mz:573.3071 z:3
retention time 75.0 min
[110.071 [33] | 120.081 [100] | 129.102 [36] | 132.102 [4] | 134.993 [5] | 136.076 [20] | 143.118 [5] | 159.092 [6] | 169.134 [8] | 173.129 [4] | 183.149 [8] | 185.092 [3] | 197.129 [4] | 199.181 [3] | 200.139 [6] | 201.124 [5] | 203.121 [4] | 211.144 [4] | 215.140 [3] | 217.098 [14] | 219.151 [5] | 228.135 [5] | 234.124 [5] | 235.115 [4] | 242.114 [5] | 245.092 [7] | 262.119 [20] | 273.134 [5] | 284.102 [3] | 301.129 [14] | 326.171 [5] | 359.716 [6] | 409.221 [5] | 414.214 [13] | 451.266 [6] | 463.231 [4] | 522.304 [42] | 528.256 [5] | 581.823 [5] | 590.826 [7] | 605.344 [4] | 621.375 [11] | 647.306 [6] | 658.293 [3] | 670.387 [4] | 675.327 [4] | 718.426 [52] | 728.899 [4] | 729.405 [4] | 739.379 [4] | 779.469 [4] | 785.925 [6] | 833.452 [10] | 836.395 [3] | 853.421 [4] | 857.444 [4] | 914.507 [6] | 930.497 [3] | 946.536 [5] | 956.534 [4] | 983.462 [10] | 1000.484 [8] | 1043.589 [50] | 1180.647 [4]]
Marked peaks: 132.102 y1, 451.266 y3, 522.304 y4, 621.375 y5, 718.426 y6, 359.716 y6++, 833.452 y7, 946.536 y8, 1043.589 y9, 1180.647 y10, 590.826 y10++, 728.899 y12++, 785.925 y13++, 262.119 b2, 675.327 b5, 1000.484 b8, 581.823 y10-H2O++, 245.092 b2-NH3, 658.293 b5-NH3, 983.462 b8-NH3, 234.124 a2, 169.134 internal PV-CO, 183.149 internal PL-CO, 197.129 internal PV, 200.139 internal NI-CO, 211.144 internal PL, 228.135 internal NI, 273.134 internal YH-CO, 301.129 internal YH, 326.171 internal PLD, 414.214 internal IYH, 463.231 internal HPLD, 528.256 internal NIYH, 110.071 immonium H, 120.081 immonium F, 136.076 immonium Y, 729.405 y12++ isotope
Possible identities:
#1 FNIYHPLDPVAYRL (99%)
Elemental formula: C83H120N20O20
Error: +0.4 ppm
Explained intensity: 76%
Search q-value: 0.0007
Protein match: SEC23-interacting protein (SEC23IP, Q9Y6Y8)
Location: 818-831
Order not shown by the fragments: I3-Y4, Y12-R13

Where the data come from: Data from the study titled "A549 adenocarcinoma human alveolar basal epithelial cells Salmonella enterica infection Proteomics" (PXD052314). Species listed for the study: Escherichia coli and Homo sapiens. Recorded for this sample: strain: A549; material: cells. Enzyme field: none; sample not digested. Instrument = Orbitrap Exploris 480; fragmentation = HCD.